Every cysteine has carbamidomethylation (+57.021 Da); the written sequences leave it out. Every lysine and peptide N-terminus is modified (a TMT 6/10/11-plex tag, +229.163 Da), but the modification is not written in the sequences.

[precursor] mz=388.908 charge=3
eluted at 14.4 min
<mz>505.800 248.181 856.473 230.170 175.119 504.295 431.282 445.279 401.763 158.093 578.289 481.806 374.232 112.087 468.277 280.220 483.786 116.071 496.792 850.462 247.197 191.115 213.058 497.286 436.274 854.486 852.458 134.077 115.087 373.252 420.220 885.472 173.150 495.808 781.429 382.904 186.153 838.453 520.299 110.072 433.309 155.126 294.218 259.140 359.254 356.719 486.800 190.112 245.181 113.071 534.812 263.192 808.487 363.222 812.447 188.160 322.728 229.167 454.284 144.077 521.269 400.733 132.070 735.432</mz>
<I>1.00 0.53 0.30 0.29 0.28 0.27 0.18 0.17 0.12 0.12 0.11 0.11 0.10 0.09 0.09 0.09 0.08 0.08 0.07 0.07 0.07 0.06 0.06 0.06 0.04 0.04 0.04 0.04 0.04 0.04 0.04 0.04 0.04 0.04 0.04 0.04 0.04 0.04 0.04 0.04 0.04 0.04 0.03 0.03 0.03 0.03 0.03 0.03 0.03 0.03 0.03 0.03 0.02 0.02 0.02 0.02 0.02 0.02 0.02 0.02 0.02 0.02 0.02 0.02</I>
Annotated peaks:
175.119 → y1
420.220 → y4
521.269 → y5
578.289 → y6
294.218 → b1²⁺
322.728 → b2²⁺
373.252 → b3²⁺
401.763 → b4²⁺
445.279 → b5²⁺
495.808 → b6²⁺
158.093 → y1-NH3
259.140 → y2-NH3
436.274 → b5-H2O²⁺
486.800 → b6-H2O²⁺
382.904 → precursor-H2O³⁺
112.087 → immonium R-NH3
230.170 → whole tag
Sequence: KGTGSTR (0.99)
Mods: only the fixed ones
Formula: C43[13C]8H91N13[15N]2O15
Bonds covered: 6 of 6
From protein: Large ribosomal subunit protein bL27 (rpmA, Q9Z3H6)
Organism: Synechococcus elongatus
Observed mass: 1163.702 Da
Stretches of unproven order: none

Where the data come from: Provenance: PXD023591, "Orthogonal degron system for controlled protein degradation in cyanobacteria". The analysed material came from Synechococcus elongatus PCC 7942 = FACHB-805. Digestion of the proteins employed trypsin.